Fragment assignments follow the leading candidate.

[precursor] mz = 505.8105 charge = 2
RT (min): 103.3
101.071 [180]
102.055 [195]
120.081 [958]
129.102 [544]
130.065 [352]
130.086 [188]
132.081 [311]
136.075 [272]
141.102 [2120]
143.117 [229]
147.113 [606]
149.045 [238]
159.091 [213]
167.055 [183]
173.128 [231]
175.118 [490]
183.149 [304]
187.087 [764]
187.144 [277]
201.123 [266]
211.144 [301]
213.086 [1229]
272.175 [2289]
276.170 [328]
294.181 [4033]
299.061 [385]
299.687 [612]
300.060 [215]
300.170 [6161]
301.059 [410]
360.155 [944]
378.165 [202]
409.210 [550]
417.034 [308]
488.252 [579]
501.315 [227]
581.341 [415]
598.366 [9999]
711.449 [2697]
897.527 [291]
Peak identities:
159.09,immonium W
175.12,y(1)
183.15,internal IP-CO
211.14,internal IP
272.18,a(2)
299.69,y(5)²⁺
300.17,b(2)
501.32,y(4)
581.34,y(5)-NH3
598.37,y(5)
711.45,y(6)
897.53,y(7)
Peptide matches:
1. LWIPIVNR	99%
Formula: C49H79N13O10
Precursor error: -0.8 ppm
Bonds covered: 5 of 7
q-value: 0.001
Precursor neutral mass: 1009.606 Da

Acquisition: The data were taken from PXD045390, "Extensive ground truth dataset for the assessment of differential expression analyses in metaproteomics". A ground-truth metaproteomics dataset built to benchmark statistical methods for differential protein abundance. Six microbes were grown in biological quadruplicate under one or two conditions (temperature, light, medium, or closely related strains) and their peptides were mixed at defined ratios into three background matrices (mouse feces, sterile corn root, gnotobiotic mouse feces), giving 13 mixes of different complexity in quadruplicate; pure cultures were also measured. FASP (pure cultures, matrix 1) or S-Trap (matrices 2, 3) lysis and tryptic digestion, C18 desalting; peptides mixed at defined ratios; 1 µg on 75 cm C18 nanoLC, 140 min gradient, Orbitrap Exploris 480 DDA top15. Cleaved with trypsin. Peptides were fragmented with HCD and the spectra were recorded on Orbitrap Exploris 480.